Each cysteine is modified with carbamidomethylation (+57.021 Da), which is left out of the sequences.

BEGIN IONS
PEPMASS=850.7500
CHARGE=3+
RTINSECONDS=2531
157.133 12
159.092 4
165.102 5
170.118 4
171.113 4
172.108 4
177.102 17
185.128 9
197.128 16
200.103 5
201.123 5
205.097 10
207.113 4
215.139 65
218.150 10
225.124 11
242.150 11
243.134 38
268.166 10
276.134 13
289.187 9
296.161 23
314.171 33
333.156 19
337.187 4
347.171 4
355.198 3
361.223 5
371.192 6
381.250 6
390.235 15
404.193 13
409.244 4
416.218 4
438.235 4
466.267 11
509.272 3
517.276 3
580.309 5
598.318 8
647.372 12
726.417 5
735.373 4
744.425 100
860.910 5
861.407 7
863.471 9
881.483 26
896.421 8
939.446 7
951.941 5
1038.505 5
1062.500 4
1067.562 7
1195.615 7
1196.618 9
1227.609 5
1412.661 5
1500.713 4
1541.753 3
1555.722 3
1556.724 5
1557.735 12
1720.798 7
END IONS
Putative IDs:
1) EIALGFQAYGSW[+31.9898]GAWHPGSITAAK (prob. 85%)
Modifications: dioxidation on W12
Formula: C118H168N30O34
Cleavages seen: 15 of 23
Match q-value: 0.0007
Protein match: PKD domain containing protein (Fjoh_1410, A5FK25)
Protein's organism: Flavobacterium johnsoniae
Stretches of unproven order: E1-I2, G5-Q7, S11-W12, G13-A14, G18-I20, A23-K24
Interpreted peaks: {"744.425": "y8", "215.139": "a2", "243.134": "b2", "314.171": "b3", "881.483": "y9", "296.161": "b3-H2O", "333.156": "int. GFQ", "177.102": "int. GF-CO", "390.235": "y4", "276.134": "int. FQ", "404.193": "int. GFQA", "1557.735": "y15", "157.133": "int. IA-CO", "647.372": "y7", "466.267": "b5-H2O", "242.150": "int. ALG", "225.124": "b2-H2O", "205.097": "int. GF", "218.150": "y2", "185.128": "int. IA", "289.187": "y3", "863.471": "y9-H2O", "1196.618": "y12+i", "896.421": "y17²⁺", "598.318": "y12²⁺", "1195.615": "y12", "1720.798": "y16", "861.407": "y16²⁺+i", "1067.562": "y10", "200.103": "int. QA", "726.417": "y8-H2O", "860.910": "y16²⁺", "951.941": "y18-NH3²⁺", "201.123": "y2-NH3", "159.092": "immonium W", "1500.713": "y14", "409.244": "b4-H2O", "347.171": "int. FQA", "1062.500": "y20²⁺", "171.113": "int. LG", "172.108": "int. QA-CO", "355.198": "int. PGSI"}

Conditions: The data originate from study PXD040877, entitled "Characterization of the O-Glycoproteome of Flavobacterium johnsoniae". Sample: Flavobacterium johnsoniae UW101. Experimental condition: strain: UW101; extract: SDS-PAGE gel bands, trypsin digest. Enzyme: trypsin. Instrument for these spectra: Orbitrap Fusion Lumos.